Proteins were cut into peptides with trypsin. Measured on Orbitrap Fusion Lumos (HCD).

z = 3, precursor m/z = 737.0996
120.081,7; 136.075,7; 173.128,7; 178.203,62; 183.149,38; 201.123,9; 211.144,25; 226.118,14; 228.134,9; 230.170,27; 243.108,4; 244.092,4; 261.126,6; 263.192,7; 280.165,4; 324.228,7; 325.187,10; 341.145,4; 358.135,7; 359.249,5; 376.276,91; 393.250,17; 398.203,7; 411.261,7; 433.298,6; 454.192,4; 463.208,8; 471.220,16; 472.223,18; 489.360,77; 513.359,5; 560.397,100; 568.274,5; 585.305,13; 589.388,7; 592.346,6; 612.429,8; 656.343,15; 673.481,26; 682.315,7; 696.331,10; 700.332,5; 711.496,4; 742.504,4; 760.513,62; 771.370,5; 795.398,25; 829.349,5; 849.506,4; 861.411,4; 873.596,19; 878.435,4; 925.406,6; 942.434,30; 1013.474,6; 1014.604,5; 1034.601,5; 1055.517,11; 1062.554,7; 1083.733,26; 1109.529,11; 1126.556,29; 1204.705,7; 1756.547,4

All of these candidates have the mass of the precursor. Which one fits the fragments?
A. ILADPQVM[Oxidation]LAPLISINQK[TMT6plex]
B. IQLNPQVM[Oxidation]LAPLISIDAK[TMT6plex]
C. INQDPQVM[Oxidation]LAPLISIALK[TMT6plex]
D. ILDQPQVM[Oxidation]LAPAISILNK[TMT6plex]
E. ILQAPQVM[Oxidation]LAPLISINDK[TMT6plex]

The answer is C, INQDPQVM[Oxidation]LAPLISIALK[TMT6plex].

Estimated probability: 99%
Annotated peaks:
* 376.276 = y1
* 489.360 = y2
* 560.397 = y3
* 673.481 = y4
* 760.513 = y5
* 873.596 = y6
* 1083.733 = y8
* 228.134 = b2
* 471.220 = b4
* 568.274 = b5
* 696.331 = b6
* 795.398 = b7
* 942.434 = b8
* 1055.517 = b9
* 1126.556 = b10
* 359.249 = y1-NH3
* 742.504 = y5-H2O
* 454.192 = b4-NH3
* 878.435 = b8-CH4SO
* 925.406 = b8-NH3
* 1062.554 = b10-CH4SO
* 1109.529 = b10-NH3
* 173.128 = int IS-CO
* 183.149 = int PL-CO
* 201.123 = int IS
* 211.144 = int PL
* 226.118 = int PQ
* 243.108 = int NQ
* 244.092 = int QD
* 261.126 = int M[Oxidation]L
* 324.228 = int PLI
* 325.187 = int PQV
* 341.145 = int QDP
* 358.135 = int NQD
* 411.261 = int PLIS
* 472.223 = int PQVM[Oxidation]
* 585.305 = int PQVM[Oxidation]L
* 656.343 = int PQVM[Oxidation]LA
* 230.170 = whole tag